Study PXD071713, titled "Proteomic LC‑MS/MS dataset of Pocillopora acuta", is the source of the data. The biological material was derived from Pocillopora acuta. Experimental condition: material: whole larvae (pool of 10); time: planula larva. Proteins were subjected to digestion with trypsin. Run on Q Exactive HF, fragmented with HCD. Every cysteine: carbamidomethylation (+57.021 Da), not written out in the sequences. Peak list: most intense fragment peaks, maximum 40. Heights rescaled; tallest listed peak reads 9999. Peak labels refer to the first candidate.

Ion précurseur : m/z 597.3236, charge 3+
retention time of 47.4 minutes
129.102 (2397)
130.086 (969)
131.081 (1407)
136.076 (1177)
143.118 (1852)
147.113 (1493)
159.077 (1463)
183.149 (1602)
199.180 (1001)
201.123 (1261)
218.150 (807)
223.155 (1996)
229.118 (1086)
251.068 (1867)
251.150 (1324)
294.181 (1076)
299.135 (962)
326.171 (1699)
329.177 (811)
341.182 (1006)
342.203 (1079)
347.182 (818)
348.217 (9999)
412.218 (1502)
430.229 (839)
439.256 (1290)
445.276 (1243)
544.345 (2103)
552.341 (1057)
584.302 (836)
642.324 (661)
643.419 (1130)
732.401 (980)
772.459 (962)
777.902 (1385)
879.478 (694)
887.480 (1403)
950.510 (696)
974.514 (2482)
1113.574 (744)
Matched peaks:
- 129.102: y1-H2O
- 130.086: y1-NH3
- 131.081: a2
- 147.113: y1
- 159.077: b2
- 201.123: y2-NH3
- 218.150: y2
- 299.135: b4-H2O
- 412.218: b5-H2O
- 430.229: b5
- 445.276: y4
- 544.345: y5
- 643.419: y6
- 772.459: y7
- 887.480: y8
- 974.514: y9
ID: SAASIISSVSDEVVNIAK
Reliability: almost certain
Modified residues: none
Elemental formula: C76H132N20O29
Monoisotopic mass: 1788.9469 Da
Precursor error: +1.2 ppm
Backbone bonds with an ion: 10 of 17
Neutral mass: 1788.949 Da